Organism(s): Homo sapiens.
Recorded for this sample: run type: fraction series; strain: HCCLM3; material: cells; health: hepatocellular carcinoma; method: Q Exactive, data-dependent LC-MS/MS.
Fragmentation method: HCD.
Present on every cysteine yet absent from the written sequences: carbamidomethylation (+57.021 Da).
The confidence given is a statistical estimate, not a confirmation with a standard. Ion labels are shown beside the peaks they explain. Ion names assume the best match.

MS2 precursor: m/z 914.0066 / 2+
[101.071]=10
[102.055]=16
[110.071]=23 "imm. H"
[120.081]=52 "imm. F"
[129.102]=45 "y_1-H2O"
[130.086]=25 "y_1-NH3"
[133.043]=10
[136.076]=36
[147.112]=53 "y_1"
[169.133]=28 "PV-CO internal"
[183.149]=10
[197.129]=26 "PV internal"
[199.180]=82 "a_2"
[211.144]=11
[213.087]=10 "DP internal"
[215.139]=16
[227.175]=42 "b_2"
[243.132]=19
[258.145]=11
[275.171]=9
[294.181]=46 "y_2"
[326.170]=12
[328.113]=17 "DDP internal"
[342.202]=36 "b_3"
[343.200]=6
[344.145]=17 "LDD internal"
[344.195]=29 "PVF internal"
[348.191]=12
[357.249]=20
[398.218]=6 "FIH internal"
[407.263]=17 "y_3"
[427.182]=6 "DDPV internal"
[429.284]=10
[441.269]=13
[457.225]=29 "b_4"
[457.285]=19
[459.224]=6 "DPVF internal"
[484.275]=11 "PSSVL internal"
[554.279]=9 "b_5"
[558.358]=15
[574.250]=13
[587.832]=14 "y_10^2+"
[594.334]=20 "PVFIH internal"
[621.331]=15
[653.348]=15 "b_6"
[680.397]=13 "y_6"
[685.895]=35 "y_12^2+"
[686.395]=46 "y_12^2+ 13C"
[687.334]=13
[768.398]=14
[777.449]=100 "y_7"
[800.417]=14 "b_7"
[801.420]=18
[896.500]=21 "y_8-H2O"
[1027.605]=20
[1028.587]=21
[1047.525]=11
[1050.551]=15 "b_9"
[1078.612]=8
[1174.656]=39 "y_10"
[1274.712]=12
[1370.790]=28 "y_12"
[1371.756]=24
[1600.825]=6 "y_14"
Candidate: LLDDPVFIHPSSVLFK (confidence 99%)
Mods: none
Chemical formula: C88H135N19O23
Error: +0.5 ppm
Intensity explained: 70%
From protein: Probable ATP-dependent RNA helicase DHX37 (DHX37, Q8IY37)
Organism: Homo sapiens
Residues whose order the peaks leave open: I8-H9, S11-V13